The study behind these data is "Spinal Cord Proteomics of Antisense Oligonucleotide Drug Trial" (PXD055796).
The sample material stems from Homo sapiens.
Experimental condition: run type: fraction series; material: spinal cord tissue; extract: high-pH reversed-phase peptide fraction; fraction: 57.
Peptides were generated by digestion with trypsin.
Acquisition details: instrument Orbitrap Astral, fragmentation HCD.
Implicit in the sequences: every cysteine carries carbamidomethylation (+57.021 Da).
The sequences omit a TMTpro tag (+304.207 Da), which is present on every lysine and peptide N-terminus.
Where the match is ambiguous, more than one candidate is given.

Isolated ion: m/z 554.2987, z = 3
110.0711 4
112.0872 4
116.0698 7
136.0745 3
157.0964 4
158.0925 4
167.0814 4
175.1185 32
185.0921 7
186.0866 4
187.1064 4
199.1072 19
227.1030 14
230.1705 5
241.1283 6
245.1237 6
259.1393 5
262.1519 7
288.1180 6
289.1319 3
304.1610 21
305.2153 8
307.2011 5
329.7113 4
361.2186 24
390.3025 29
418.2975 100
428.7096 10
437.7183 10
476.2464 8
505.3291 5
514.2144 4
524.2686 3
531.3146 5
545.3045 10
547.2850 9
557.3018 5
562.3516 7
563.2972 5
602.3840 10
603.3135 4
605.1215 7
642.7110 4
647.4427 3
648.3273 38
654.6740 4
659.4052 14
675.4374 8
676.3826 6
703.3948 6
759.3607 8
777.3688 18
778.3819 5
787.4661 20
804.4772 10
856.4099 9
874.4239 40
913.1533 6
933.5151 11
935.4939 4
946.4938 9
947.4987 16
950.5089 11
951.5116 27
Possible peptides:
  IPSGQPETADVSR - near certain
Modified residues: only the fixed ones
Calculated mass: 1659.8753 Da
Error: -0.6 ppm
Backbone bonds with an ion: 11 of 12
Measured neutral mass: 1659.874 Da
Residues whose order the peaks leave open: P2-S3
Identified fragments:
- imm. R-17, 112.0872
- int PS-28, 157.0964
- y1-17, 158.0925
- int PS-18, 167.0814
- y1, 175.1185
- int PS, 185.0921
- int GQ, 186.0866
- int VS, 187.1064
- int PE-28, 199.1072
- int PE, 227.1030
- y2-17, 245.1237
- y2, 262.1519
- int TAD, 288.1180
- tag ion, 305.2153
- y3, 361.2186
- a1, 390.3025
- b1, 418.2975
- y8-18^2+, 428.7096
- y8^2+, 437.7183
- y4, 476.2464
- int PETAD, 514.2144
- y5, 547.2850
- b3, 602.3840
- y6, 648.3273
- b4, 659.4052
- y7-18, 759.3607
- y7, 777.3688
- b5, 787.4661
- y8-18, 856.4099
- y8, 874.4239